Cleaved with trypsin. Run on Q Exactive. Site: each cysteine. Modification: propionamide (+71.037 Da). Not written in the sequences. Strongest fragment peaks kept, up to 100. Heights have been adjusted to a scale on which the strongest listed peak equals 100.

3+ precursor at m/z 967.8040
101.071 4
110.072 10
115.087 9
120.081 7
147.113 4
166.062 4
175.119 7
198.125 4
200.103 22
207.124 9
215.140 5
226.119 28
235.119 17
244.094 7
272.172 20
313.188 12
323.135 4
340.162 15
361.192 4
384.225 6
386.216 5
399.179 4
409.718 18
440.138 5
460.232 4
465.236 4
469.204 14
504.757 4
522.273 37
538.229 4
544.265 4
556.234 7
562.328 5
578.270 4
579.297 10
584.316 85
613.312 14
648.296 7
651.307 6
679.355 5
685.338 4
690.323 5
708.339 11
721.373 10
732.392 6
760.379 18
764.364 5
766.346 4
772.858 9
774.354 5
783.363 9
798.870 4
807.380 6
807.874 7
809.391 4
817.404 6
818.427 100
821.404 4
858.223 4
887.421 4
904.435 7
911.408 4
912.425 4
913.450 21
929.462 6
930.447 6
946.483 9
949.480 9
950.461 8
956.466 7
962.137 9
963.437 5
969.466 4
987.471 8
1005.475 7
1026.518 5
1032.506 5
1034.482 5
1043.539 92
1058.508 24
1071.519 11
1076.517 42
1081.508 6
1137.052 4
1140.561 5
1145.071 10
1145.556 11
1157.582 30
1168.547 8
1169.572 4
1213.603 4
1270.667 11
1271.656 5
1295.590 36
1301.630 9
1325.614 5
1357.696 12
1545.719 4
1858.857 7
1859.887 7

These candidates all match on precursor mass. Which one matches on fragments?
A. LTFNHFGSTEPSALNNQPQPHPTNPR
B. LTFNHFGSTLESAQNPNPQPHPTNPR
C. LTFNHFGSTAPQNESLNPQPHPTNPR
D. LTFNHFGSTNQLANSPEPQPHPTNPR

Choice C (LTFNHFGSTAPQNESLNPQPHPTNPR).

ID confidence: 0.99
Annotation:
- Imm-Q, 101.071
- Imm-H, 110.072
- Imm-F, 120.081
- y1, 175.119
- internal PQ-CO, 198.125
- internal PH-CO, 207.124
- b2, 215.140
- internal PQ, 226.119
- internal PH, 235.119
- internal NE, 244.094
- y2, 272.172
- internal PQN, 340.162
- y6(2+), 361.192
- y3, 386.216
- internal FNH, 399.179
- y7(2+), 409.718
- internal PQPH, 460.232
- y8-NH3(2+), 465.236
- internal PQNE, 469.204
- y9(2+), 522.273
- internal PQNES, 556.234
- y10(2+), 579.297
- y5, 584.316
- b5, 613.312
- y12(2+), 679.355
- b13(2+), 708.339
- y6, 721.373
- b6, 760.379
- b14(2+), 772.858
- b15-H2O(2+), 807.380
- b15-NH3(2+), 807.874
- b7, 817.404
- y7, 818.427
- b8, 904.435
- y16(2+), 913.450
- y8-NH3, 929.462
- y8, 946.483
- prec-NH3(3+), 962.137
- b18-H2O(2+), 969.466
- b9-H2O, 987.471
- b9, 1005.475
- y9-NH3, 1026.518
- y9, 1043.539
- b10-H2O, 1058.508
- y20(2+), 1071.519
- b10, 1076.517
- y10-NH3, 1140.561
- y10, 1157.582
- y11, 1270.667
- b12, 1301.630
- y12, 1357.696
- b17, 1858.857